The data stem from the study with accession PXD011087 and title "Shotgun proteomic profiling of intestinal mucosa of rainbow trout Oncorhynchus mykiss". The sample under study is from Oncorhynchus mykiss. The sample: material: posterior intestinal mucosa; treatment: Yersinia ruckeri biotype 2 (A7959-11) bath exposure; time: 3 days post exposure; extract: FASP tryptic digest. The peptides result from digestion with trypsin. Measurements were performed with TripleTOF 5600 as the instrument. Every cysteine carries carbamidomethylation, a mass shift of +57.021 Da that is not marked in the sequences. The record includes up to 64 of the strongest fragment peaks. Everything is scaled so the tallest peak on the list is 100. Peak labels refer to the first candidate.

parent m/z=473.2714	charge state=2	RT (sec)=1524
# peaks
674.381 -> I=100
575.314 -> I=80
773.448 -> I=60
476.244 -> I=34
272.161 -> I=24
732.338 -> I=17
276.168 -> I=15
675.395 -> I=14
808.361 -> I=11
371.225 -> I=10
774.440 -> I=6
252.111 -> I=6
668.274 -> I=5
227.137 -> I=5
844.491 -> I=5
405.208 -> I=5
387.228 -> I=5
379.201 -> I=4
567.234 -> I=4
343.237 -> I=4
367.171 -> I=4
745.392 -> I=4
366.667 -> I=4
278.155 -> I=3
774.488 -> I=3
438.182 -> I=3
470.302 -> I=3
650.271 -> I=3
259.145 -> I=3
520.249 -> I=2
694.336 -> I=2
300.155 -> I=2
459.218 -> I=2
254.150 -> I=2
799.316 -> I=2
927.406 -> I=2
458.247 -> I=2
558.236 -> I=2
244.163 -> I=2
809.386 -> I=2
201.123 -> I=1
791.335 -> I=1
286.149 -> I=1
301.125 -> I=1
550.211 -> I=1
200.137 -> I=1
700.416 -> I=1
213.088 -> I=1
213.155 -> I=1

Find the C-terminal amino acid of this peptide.
Arginine (R).

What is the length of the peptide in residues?
9 residues.

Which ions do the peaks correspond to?
276.168 -> y2 +TR, 405.208 -> y3 +E, 476.244 -> y4 +A, 575.314 -> y5 +V, 674.381 -> y6 +V, 773.448 -> y7 +V, 387.228 -> y7(2+), 844.491 -> y8 +A, 272.161 -> b3 +TAV, 371.225 -> b4 +V, 470.302 -> b5 +V, 459.218 -> y4-NH3, 254.150 -> b3-H2O, 244.163 -> a3, 300.155 -> int. VAE

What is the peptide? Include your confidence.
TAVVVAETR
Estimated confidence: 99%

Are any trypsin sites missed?
None were missed.

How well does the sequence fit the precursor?
We calculate m/z 473.2718, so the error is -0.9 ppm.

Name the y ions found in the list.
y2, y3, y4, y5, y6, y7 and y8.

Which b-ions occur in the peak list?
b3, b4 and b5.